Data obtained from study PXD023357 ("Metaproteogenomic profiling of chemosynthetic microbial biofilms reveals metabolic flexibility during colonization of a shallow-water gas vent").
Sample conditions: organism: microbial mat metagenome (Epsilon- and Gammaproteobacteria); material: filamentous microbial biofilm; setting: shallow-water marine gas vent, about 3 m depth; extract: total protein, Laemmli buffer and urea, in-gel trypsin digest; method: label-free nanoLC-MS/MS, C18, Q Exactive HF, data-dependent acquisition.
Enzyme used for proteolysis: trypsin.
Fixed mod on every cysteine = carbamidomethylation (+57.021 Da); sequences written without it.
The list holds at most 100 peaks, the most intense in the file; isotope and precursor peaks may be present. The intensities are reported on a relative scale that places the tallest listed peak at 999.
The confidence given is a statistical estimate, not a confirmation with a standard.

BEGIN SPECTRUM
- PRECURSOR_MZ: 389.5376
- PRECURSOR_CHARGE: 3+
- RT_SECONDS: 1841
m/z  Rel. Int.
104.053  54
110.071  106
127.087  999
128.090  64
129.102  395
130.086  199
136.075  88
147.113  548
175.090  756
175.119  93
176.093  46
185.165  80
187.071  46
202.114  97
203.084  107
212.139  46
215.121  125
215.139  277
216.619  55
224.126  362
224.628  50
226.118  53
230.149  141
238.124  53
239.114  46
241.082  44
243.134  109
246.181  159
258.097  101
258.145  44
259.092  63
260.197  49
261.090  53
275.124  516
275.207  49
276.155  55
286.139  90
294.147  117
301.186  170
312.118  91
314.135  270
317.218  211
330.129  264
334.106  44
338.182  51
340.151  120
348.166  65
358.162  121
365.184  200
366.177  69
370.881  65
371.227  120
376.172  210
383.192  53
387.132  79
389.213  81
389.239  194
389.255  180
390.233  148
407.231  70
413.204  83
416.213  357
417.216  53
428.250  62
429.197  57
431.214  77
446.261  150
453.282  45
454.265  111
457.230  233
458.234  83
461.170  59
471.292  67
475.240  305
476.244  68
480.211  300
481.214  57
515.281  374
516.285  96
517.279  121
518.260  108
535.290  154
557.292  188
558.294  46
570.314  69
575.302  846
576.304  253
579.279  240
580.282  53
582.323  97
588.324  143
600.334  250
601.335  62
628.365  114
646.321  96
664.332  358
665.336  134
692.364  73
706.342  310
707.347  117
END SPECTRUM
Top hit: HHTVIVS[Formyl]AM[Oxidation]K - highly likely, 90%
Calculated mass: 1165.5914 Da
Precursor mass error: -0.3 ppm
Intensity explained: 36%
Backbone bonds with an ion: 8 of 9
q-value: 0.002
Measured neutral mass: 1165.591 Da
Matched peaks:
mz,ion
104.053,imm M
110.071,imm H
129.102,y1-H2O
130.086,y1-NH3
147.113,y1
230.149,y2-CH4SO
238.124,b4++
275.124,b2
286.139,int VS[Formyl]A
294.147,y2
301.186,y3-CH4SO
334.106,int S[Formyl]AM[Oxidation]
338.182,int HTV
358.162,b3-H2O
365.184,y3
376.172,b3
416.213,y4-CH4SO
417.216,y4-CH4SO M+1
457.230,b4-H2O
458.234,b4-H2O M+1
475.240,b4
476.244,b4 M+1
480.211,y4
481.214,y4 M+1
515.281,y5-CH4SO
516.285,y5-CH4SO M+1
570.314,b5-H2O
579.279,y5
580.282,y5 M+1
588.324,b5
628.365,y6-CH4SO
692.364,y6